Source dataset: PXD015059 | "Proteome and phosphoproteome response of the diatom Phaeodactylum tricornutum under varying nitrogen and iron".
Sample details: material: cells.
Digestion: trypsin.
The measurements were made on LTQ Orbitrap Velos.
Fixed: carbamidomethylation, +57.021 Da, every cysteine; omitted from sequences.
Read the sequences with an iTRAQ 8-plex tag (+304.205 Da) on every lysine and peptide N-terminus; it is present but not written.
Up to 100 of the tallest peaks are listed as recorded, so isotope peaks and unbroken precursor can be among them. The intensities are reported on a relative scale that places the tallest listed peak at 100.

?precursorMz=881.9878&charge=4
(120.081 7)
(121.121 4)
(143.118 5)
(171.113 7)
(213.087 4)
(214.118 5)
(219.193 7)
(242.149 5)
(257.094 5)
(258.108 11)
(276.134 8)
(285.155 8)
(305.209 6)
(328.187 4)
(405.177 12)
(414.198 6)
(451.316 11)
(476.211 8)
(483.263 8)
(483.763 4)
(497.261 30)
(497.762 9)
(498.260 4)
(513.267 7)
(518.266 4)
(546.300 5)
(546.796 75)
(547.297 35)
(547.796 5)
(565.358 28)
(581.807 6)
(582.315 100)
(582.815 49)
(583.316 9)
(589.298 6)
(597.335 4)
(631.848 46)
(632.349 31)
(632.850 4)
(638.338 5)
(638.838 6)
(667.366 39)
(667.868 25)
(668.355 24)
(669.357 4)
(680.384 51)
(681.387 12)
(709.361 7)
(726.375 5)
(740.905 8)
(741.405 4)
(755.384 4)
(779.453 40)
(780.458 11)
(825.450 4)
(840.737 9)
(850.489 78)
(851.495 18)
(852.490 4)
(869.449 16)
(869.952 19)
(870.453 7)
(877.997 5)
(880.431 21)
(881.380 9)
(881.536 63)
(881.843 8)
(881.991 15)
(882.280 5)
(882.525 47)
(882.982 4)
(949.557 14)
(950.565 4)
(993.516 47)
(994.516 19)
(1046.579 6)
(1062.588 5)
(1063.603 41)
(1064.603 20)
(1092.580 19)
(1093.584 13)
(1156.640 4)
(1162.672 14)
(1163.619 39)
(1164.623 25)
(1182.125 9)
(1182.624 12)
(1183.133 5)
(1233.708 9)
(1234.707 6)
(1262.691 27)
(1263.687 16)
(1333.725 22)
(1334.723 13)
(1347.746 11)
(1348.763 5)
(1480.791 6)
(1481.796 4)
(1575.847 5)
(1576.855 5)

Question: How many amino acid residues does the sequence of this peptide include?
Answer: It contains 27 residues.

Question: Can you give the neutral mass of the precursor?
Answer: Applying (m/z − 1.00728) × 4 yields 3523.922 Da.

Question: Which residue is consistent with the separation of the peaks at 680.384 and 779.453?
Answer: gap=99.069; residue=valine (V); residue mass=99.068

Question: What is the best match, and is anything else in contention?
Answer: EYAPDIVAVAFQEIVDLNAVNVAVDNK - 0.99

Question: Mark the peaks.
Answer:
- y(1), 451.316
- y(2), 565.358
- y(3), 680.384
- y(4), 779.453
- y(5), 850.489
- y(6), 949.557
- y(7), 1063.603
- y(8), 1162.672
- y(9), 1233.708
- y(10), 1347.746
- y(12), 1575.847
- b(3), 668.355
- b(6), 993.516
- b(7), 1092.580
- b(8), 1163.619
- b(9), 1262.691
- b(10), 1333.725
- b(11), 1480.791
- y(7)-NH3, 1046.579
- int(VA-CO), 143.118
- int(VA), 171.113
- int(PD), 213.087
- int(VN), 214.118
- int(AVA), 242.149
- int(QE), 258.108
- int(FQ), 276.134
- int(NAV), 285.155
- int(DIV), 328.187
- int(FQE), 405.177
- int(DLNA), 414.198
- int(AFQE), 476.211
- whole tag, 305.209
- reporter ion, 121.121
- b(3) 13C, 669.357
- y(3) 13C, 681.387
- y(4) 13C, 780.458
- y(5) 13C, 851.495
- y(6) 13C, 950.565
- b(6) 13C, 994.516
- y(7) 13C, 1064.603
- b(7) 13C, 1093.584
- b(8) 13C, 1164.623
- y(9) 13C, 1234.707
- b(9) 13C, 1263.687
- b(10) 13C, 1334.723
- b(11) 13C, 1481.796
- y(12) 13C, 1576.855

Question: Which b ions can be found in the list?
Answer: b3, b6, b7, b8, b9, b10 and b11.

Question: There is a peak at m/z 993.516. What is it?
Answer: The m/z 993.516 peak is b(6), meaning the first 6 residues (EYAPDI), charge 1+.

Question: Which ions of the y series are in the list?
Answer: y1, y2, y3, y4, y5, y6, y7, y8, y9, y10 and y12.